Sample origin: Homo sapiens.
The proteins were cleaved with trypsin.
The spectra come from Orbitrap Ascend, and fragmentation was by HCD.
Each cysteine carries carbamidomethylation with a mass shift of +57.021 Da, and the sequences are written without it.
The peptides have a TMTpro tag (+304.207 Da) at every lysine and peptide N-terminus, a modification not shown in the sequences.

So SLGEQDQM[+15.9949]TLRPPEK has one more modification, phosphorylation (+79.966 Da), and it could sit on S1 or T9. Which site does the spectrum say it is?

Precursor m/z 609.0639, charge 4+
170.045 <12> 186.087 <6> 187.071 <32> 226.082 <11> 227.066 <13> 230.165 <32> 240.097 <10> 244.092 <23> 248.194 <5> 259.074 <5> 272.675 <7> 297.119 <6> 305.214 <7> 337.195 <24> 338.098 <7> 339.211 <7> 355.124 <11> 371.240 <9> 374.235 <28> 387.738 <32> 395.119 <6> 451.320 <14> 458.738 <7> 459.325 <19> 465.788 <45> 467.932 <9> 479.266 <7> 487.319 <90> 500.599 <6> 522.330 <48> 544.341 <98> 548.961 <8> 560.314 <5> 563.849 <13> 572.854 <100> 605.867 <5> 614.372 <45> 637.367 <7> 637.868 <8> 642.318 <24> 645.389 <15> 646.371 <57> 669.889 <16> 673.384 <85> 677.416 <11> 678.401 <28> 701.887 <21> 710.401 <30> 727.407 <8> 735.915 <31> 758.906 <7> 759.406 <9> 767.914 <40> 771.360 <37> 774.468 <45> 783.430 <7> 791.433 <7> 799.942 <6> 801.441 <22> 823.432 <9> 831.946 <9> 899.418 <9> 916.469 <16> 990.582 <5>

y7++ at 572.854, y8++ at 646.371 and y10++ at 767.914 will fit S1 but will not fit T9. The modification is assigned to S1: S[+79.9663]LGEQDQM[+15.9949]TLRPPEK.

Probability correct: 99%
Fragment annotation:
y1 451.320
y3 677.416
y3++ 339.211
y4 774.468
y4++ 387.738
y5++ 465.788
y6++ 522.330
y7++ 572.854
y8++ 646.371
y9++ 710.401
y10++ 767.914
y11++ 831.946
b3 642.318
b4 771.360
b5 899.418
y7-H2O++ 563.849
y8-CH4SO++ 614.372
y8-H2O++ 637.367
y9-CH4SO++ 678.401
y9-NH3++ 701.887
y10-CH4SO++ 735.915
y10-H2O++ 758.906
y10-NH3++ 759.406
y11-CH4SO++ 799.942
y11-NH3++ 823.432
b2-H3PO4 487.319
b3-H3PO4 544.341
b4-H3PO4 673.384
b5-H3PO4 801.441
b6-H3PO4 916.469
internal GE 187.071
internal QD 244.092
internal TLR 371.240
cleaved tag 305.214
y8-H2O++ isotope 637.868